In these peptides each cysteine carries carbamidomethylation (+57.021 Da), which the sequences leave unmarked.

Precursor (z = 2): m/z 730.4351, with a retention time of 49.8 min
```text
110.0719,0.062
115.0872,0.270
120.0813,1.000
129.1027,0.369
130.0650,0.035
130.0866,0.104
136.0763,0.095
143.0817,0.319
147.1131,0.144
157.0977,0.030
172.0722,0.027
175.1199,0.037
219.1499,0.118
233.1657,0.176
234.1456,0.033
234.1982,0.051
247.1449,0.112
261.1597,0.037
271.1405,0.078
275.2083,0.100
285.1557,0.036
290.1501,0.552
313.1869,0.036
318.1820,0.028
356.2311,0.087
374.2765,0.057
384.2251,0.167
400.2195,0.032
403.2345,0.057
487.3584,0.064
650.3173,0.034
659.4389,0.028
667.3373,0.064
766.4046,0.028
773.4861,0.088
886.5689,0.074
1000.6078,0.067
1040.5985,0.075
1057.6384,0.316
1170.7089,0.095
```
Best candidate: [Carbamyl]-VFIGNLNTALVKK (0.65); or [Carbamyl]-VFIGNLNTAIVKK (0.35)
The I/L forms fit the peaks equally well.
Observed mass: 1458.856 Da
Ion assignments (top candidate):
ion	m/z
a1+	115.0872
imm F	120.0813
y1-H2O+	129.1027
y1-NH3+	130.0866
b1+	143.0817
y1+	147.1131
internal GN	172.0722
internal FI-CO	233.1657
internal FI	261.1597
y2+	275.2083
internal IGN	285.1557
b2+	290.1501
internal FIG	318.1820
y3+	374.2765
internal LNTA	400.2195
b3+	403.2345
y4+	487.3584
y6+	659.4389
y7+	773.4861
y8+	886.5689
y9+	1000.6078
y10-NH3+	1040.5985
y10+	1057.6384
y11+	1170.7089

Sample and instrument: The sample material stems from Homo sapiens. The sample: material: lung tissue; clinical group: lung squamous cell carcinoma tumor; method: label-free LC-MS/MS, Q Exactive, basic reversed-phase fractionation; fraction: bRPLC fraction 06. The proteins had been digested by trypsin. The peptide ions were fragmented by HCD.